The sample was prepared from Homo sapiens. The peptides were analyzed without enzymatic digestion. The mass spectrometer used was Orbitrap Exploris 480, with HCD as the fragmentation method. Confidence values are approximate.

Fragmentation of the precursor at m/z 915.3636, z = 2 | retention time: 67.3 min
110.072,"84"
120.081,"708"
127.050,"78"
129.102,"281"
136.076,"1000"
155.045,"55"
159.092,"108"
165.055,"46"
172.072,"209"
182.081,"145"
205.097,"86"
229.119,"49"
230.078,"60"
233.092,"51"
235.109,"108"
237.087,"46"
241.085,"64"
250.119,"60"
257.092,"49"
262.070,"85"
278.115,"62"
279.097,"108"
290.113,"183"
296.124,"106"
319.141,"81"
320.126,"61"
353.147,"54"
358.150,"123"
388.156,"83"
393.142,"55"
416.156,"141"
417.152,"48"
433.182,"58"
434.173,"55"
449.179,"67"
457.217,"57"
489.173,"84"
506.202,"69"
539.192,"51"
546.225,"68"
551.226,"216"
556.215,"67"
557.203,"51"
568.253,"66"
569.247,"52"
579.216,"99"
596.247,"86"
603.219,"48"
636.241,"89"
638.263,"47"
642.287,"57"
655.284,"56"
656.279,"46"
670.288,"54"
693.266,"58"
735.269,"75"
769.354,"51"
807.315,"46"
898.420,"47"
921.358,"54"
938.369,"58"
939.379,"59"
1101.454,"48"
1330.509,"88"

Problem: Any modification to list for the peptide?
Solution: No, none.

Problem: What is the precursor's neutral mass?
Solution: Using (m/z − 1.00728) × 2, the mass is 1828.713 Da.

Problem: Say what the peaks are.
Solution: {"120.081": "immonium F", "136.076": "immonium Y", "172.072": "internal GN", "182.081": "y1", "205.097": "b2", "230.078": "internal ND", "278.115": "y2-H2O", "279.097": "y2-NH3", "296.124": "y2", "319.141": "b4", "320.126": "internal DFG", "353.147": "y3", "393.142": "internal YND", "416.156": "b5-NH3", "433.182": "b5", "449.179": "internal GNYN", "568.253": "a6", "579.216": "b6-NH3", "596.247": "b6", "636.241": "b7-NH3", "693.266": "b8-NH3", "807.315": "b10-NH3", "921.358": "b11-NH3", "938.369": "b11", "939.379": "b11 M+1", "1330.509": "b14"}

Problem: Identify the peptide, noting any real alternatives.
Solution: FGGGNYGGGGNYNDFGNY
How sure: 99%

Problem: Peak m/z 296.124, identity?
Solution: The annotation at m/z 296.124 is y2, which stands for the last 2 residues (NY), charge 1+.

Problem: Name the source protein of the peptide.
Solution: Heterogeneous nuclear ribonucleoprotein A3 (HNRNPA3, P51991), residues 318 to 335.

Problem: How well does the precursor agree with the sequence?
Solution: Error in ppm: +2.7 (calculated m/z 915.3611).

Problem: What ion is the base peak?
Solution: The peak at m/z 136.076 is the ion immonium Y, which here means the immonium ion of tyrosine.